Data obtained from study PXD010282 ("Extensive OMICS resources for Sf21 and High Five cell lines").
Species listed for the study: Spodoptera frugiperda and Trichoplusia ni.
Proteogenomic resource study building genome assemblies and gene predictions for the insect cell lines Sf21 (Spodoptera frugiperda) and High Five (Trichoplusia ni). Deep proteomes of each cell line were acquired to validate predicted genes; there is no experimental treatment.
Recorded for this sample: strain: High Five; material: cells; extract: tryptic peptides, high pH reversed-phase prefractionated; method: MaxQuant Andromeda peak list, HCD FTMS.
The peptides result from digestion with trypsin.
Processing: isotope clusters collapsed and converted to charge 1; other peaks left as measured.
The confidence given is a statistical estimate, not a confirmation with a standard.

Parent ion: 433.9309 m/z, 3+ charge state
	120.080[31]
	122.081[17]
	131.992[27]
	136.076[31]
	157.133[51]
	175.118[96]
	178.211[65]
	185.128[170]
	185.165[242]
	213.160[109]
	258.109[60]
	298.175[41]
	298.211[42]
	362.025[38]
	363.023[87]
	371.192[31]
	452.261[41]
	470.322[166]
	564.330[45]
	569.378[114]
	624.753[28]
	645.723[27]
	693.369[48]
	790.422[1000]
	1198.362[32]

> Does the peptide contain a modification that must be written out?
No, none to report.

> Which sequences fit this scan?
VLALLPEFNKR
Conf.: 99%
Not ruled out: none

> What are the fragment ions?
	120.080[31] F immonium
	122.081[17] ?
	131.992[27] ?
	136.076[31] ?
	157.133[51] internal-LA-CO
	175.118[96] y1
	178.211[65] ?
	185.128[170] internal-LA
	185.165[242] a2
	213.160[109] b2
	258.109[60] ?
	298.175[41] ?
	298.211[42] internal-LAL
	362.025[38] ?
	363.023[87] ?
	371.192[31] ?
	452.261[41] y7++
	470.322[166] ?
	564.330[45] y4
	569.378[114] ?
	624.753[28] ?
	645.723[27] ?
	693.369[48] y5
	790.422[1000] y6
	1198.362[32] ?